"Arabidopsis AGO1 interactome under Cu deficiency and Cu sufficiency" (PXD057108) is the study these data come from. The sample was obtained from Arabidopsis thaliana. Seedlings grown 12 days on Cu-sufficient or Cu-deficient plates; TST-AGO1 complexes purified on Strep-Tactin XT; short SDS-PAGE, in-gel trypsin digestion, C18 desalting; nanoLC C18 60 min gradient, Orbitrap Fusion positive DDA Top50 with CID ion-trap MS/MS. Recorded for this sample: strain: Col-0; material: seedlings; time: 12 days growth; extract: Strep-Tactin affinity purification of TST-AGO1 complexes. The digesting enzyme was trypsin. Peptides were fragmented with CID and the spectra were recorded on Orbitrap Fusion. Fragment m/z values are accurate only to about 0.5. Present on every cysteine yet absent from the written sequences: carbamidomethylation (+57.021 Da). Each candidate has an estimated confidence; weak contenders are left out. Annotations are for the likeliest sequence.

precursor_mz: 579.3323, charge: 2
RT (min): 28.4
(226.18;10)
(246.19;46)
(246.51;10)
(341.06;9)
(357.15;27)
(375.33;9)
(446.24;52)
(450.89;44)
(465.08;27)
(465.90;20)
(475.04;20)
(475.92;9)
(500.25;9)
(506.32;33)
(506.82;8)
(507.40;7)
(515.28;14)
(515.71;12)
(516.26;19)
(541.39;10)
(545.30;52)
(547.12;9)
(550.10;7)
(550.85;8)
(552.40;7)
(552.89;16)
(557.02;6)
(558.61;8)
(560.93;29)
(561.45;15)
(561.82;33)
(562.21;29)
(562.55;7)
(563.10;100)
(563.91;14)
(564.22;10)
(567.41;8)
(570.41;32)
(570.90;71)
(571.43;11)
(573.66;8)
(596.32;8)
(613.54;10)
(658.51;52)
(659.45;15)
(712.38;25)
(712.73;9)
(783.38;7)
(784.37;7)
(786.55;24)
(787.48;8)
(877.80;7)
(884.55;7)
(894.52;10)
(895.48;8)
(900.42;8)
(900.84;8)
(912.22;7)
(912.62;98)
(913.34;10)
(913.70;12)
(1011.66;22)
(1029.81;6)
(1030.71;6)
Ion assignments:
ion	m/z
y2	246.19
y3-H2O or b7++	357.15
y3	375.33
y4	446.24
y8++	450.89
b5	500.25
b10++ or y9-H2O++	506.32
y9++	515.28
y5	545.30
y10++	550.85
precursor-H2O++	570.41
b6-NH3	596.32
b6	613.54
y6	658.51
y6 iso1	659.45
b7	712.38
b8	783.38
y7	786.55
y7 iso1	787.48
a9	884.55
b9-H2O	894.52
y8	900.42
b9	912.62
b10	1011.66
y9	1029.81
Sequence: GAENKLVAEVK
P(correct): 99%
Other possibilities: none in contention
Chemical formula: C50H88N14O17 | Monoisotopic mass: 1156.6452 Da | Error: +4.2 ppm | Backbone bonds with an ion: 10 of 10 | Residues whose order the peaks leave open: none